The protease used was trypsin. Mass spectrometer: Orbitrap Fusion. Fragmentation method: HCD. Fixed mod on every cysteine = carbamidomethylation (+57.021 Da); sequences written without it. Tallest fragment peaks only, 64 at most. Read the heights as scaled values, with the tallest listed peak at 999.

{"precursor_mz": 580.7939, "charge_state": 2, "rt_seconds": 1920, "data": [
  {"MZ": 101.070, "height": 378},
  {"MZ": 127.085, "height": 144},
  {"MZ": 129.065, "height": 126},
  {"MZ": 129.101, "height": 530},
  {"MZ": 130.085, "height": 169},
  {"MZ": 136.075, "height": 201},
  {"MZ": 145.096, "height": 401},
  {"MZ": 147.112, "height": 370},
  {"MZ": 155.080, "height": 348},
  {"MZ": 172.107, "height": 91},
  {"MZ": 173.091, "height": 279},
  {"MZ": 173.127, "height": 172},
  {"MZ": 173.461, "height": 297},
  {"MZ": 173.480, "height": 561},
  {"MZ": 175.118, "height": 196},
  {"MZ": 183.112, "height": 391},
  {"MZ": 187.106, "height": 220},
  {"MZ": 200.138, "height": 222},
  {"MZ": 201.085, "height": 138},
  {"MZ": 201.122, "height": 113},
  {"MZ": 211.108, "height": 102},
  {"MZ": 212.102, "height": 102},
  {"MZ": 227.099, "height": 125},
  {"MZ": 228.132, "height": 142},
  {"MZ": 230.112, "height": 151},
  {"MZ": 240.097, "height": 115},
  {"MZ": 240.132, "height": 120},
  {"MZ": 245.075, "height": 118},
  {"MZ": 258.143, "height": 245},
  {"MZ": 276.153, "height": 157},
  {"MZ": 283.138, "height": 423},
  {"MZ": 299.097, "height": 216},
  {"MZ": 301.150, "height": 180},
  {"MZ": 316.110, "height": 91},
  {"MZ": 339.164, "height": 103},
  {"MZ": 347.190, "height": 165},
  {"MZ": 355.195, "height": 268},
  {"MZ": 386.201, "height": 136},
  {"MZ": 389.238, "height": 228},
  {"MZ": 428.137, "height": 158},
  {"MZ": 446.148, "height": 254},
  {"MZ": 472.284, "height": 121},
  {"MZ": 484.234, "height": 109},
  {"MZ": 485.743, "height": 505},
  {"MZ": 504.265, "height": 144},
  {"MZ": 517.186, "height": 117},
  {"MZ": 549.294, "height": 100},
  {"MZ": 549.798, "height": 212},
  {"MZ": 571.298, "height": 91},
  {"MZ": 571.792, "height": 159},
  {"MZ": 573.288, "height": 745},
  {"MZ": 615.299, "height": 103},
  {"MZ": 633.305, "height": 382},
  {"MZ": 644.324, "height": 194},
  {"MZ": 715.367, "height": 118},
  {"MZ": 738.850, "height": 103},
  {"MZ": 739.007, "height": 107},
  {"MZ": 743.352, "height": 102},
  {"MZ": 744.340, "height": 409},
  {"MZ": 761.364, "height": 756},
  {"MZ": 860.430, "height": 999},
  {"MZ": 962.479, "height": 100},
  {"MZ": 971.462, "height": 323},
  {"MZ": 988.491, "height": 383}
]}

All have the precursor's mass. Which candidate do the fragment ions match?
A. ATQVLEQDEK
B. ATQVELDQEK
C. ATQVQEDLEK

C
Count the b and y ions that match: 7 for A, 7 for B and 10 for C.

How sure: near certain, 99%
Fragment annotation:
y7: 860.430
y6: 761.364
y1-18: 129.101
y8-18(2+): 485.743
b3-18: 283.138
y6-17: 744.340
a2: 145.096
y8: 988.491
y5: 633.305
Imm-Q: 101.070
y1: 147.112
b2-18: 155.080
y8-17: 971.462
b2: 173.091
y2-18: 258.143
y3: 389.238
internal QV-28: 200.138
b3: 301.150
y1-17: 130.085
parent-18(2+): 571.792
y2: 276.153
internal TQ: 230.112
y4: 504.265
internal QV: 228.132
internal ED: 245.075
y5-18: 615.299
y6-18: 743.352
internal TQ-18: 212.102